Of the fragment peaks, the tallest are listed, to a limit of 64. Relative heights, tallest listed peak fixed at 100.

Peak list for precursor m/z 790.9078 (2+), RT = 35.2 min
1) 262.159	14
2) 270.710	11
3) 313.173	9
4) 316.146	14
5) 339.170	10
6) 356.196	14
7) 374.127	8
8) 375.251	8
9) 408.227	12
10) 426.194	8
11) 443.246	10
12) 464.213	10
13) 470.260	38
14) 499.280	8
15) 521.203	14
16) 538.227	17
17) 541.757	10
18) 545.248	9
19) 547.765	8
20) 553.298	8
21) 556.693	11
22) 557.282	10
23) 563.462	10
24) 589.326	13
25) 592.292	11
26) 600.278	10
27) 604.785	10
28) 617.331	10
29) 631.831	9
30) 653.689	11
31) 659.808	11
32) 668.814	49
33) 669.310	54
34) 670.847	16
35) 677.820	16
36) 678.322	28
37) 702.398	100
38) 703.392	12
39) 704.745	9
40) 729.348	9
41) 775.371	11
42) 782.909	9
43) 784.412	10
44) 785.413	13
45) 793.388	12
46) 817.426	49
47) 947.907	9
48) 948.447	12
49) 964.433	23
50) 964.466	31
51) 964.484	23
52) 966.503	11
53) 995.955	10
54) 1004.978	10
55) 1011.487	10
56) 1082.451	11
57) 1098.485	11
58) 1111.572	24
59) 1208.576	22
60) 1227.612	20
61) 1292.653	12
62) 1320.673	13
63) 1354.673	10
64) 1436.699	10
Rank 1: LLQDFFN[Deamidated]GRDLNK 0.99
Formula: C71H109N19O22
Share of listed intensity explained: 42%
Backbone bonds with an ion: 6 of 12
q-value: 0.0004
Neutral mass: 1579.801 Da
Annotation:
- y6, 702.398
- y7, 817.426
- y8, 964.484
- y9, 1111.572
- y11, 1354.673
- y11^2, 677.820
- b4, 470.260
- b5, 617.331
- b11, 1320.673
- y9-NH3^2, 547.765
- y10-H2O, 1208.576
- y10-H2O^2, 604.785
- y11-H2O^2, 668.814
- y11-NH3^2, 669.310

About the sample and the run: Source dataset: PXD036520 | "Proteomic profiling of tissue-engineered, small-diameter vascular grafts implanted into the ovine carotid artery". In terms of species, the sample is from Ovis aries. Proteins were digested with trypsin. Spectra from timsTOF Pro.